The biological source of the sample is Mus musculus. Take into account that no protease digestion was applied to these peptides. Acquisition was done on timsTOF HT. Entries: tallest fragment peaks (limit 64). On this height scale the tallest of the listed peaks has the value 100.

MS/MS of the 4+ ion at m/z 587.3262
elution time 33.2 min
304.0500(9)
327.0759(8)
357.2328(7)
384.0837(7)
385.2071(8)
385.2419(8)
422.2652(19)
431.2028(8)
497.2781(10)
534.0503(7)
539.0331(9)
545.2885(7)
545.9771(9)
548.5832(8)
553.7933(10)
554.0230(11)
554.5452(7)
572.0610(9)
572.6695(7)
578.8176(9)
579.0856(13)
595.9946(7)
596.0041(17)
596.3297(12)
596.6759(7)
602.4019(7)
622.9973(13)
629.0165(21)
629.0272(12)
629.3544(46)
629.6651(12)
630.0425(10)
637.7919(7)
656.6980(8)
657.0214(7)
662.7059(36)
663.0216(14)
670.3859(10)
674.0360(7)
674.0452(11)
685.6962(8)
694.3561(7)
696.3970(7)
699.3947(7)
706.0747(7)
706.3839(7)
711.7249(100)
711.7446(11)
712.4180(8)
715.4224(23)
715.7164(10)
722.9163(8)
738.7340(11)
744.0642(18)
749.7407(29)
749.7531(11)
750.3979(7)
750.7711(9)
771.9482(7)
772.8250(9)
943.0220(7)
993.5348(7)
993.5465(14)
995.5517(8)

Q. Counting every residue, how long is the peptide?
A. The peptide is 20 residues long.

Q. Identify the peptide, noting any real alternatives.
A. VNFTVDQIRAIMDKKANIRN [very high, 99%]

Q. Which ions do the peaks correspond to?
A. 422.2652 is y7^2, 497.2781 is y17^4, 545.2885 is y9^2, 595.9946 is y15^3, 596.3297 is y15^3 isotope, 629.0165 is y16^3, 629.3544 is b11^2, 662.7059 is y17^3, 711.7249 is y18^3, 715.4224 is y6, 738.7340 is b19^3, 749.7407 is y19^3, 771.9482 is y13^2, 943.0220 is y16^2, 993.5465 is y17^2